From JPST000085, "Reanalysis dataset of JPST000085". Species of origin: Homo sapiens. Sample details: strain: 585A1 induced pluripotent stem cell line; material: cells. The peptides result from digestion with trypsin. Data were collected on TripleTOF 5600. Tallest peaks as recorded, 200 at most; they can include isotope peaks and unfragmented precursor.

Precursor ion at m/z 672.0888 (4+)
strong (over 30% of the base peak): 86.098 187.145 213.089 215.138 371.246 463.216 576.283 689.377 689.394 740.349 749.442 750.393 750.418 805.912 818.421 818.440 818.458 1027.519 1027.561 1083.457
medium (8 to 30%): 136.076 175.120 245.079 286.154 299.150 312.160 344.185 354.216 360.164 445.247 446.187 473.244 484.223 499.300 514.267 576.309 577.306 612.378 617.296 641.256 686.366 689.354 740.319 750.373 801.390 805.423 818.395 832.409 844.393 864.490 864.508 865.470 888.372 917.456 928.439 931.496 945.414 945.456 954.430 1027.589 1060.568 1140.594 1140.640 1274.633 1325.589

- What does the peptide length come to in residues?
  Residues: 22.

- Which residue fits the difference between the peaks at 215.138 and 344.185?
  The peaks are 129.047 apart, matching glutamate (E) with residue mass 129.043.

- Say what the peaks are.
  175.120 = y1; 371.246 = y3; 499.300 = y4; 612.378 = y5; 749.442 = y6; 1027.519 = y8; 514.267 = y8++; 1140.594 = y9; 750.393 = y12++; 215.138 = b2; 344.185 = b3; 617.296 = b5; 354.216 = y3-NH3; 805.423 = y13-H2O++; 805.912 = y13-NH3++; 187.145 = a2; 86.098 = imm(L/I); 136.076 = imm(Y)

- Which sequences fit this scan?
  TLELC(cam)VDNLQPDFLYDHIQPVR (prob. 0.99)

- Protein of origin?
  Transformation/transcription domain-associated protein (TRRAP, Q9Y4A5), residues 848 to 869.

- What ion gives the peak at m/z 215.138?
  The m/z 215.138 peak is b2, meaning the first 2 residues (TL), charge 1+.

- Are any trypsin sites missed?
  Zero missed sites.